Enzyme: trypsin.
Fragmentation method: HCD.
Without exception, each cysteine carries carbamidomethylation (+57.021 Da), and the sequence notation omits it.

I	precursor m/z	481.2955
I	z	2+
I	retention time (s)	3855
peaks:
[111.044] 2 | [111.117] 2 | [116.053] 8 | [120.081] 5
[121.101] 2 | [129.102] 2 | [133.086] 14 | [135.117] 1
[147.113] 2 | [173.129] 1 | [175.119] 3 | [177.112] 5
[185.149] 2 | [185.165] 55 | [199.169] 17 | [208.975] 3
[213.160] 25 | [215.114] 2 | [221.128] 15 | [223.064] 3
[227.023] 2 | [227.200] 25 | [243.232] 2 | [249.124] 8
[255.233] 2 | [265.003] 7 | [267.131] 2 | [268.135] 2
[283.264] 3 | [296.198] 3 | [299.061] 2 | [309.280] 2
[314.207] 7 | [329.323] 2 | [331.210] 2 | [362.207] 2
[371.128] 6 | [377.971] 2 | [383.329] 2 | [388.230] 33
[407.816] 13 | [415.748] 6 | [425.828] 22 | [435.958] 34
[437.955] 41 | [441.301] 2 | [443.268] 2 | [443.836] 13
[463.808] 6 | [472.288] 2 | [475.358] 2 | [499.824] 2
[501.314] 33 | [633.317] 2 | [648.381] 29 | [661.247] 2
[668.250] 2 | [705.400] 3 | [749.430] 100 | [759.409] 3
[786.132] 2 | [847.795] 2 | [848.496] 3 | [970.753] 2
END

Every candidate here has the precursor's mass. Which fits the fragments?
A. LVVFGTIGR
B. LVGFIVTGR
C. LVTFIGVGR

Answer: C

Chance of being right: 99%
Assigned peaks: y7 (749.430), a2 (185.165), y5 (501.314), y4 (388.230), y6 (648.381), b2 (213.160), internal TF-CO (221.128), internal TF (249.124), b3 (314.207), y8-H2O++ (415.748), immonium F (120.081), b3-H2O (296.198), y8 (848.496), y1 (175.119), y3 (331.210), precursor-H2O++ (472.288), internal TFI (362.207), y2-NH3 (215.114), b4-H2O (443.268)